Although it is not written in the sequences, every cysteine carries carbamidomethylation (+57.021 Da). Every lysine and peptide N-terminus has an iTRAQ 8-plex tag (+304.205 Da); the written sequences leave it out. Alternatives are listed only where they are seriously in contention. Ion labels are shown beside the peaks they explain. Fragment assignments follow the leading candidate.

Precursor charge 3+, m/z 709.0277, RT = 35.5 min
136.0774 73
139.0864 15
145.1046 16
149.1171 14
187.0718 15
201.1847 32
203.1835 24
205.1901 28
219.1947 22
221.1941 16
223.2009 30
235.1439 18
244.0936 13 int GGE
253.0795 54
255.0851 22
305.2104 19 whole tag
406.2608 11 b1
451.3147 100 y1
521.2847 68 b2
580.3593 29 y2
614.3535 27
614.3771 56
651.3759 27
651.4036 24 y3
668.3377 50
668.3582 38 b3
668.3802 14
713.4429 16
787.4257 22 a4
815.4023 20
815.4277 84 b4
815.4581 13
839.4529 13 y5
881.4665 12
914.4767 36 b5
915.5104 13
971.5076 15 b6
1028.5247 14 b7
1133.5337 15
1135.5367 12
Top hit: TDFFVGGEEGMAEK - 99%
Modifications: only the fixed ones | Precursor mass error: -2.2 ppm | Bond coverage: 11 of 13 | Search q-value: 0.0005 | Protein: Nuclear migration protein nudC (NUDC, A0ABI8A7A7) | Residues: 40-53 | Organism: Felis catus | Observed mass: 2124.061 Da | Residues the ladder does not order: G10-M11

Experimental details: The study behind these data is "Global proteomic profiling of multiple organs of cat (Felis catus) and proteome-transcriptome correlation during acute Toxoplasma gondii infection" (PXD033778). Sample source (organism): Felis catus. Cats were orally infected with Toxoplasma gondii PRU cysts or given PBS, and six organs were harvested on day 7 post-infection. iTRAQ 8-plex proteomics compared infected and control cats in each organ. Experimental condition: time: 7 days post-infection. The peptides result from digestion with trypsin. For these measurements the instrument was TripleTOF 5600.